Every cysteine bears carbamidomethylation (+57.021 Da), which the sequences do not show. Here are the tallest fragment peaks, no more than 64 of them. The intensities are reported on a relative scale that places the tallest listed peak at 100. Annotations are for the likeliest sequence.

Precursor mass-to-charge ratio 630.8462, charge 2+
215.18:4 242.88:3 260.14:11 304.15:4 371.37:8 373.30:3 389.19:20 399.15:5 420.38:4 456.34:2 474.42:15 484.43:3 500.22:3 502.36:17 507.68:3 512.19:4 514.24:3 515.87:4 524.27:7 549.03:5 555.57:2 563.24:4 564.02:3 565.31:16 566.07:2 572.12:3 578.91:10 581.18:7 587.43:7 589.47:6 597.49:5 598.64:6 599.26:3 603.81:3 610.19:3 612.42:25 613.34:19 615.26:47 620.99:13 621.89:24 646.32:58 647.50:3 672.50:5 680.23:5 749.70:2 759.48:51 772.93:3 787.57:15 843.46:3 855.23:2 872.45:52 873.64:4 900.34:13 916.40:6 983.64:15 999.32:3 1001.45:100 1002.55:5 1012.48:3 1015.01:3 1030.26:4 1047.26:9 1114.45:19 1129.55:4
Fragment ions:
474.42: y4
646.32: y6
759.48: y7
872.45: y8
1001.45: y9
1129.55: y10
565.31: y10^2
260.14: b2
389.19: b3
502.36: b4
615.26: b5
672.50: b6
787.57: b7
916.40: b8
1114.45: b10
456.34: y4-H2O
983.64: y9-H2O
597.49: b5-H2O
621.89: prec-H2O^2
647.50: y6 M+1
873.64: y8 M+1
1002.55: y9 M+1
Call: MKELIGDEVVK - 99%
Mods: none; Elemental formula: C55H97N13O18S; Theoretical neutral mass: 1259.6795 Da; Matched intensity: 68%; Cleavages seen: 9 of 10; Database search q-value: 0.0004; Source protein: Chaperone protein HtpG (htpG, A0A1F2PP15); Protein positions: 522-532; Neutral mass: 1259.678 Da; Residues whose order the peaks leave open: none

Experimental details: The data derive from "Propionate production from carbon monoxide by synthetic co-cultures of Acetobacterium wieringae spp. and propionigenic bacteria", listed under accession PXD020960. The study's record names Acetobacterium wieringae and Anaerotignum neopropionicum DSM 3847. Sample conditions: strain: Acetobacterium wieringae strain JM + Anaerotignum neopropionicum DSM 3847; material: cell pellet; treatment: carbon monoxide with 20 mM acetate; medium: basal medium with 1 mM formate, 0.1 g/L yeast extract, 20 mM acetate, CO/N2/CO2 (50:30:20) headspace; time: day 4; extract: SDS lysate, in-gel trypsin digest; fraction: gel slice 2. Enzyme: trypsin. Fragmentation: CID; instrument: LTQ Orbitrap. MS2 resolution: low (0.5 m/z tolerance).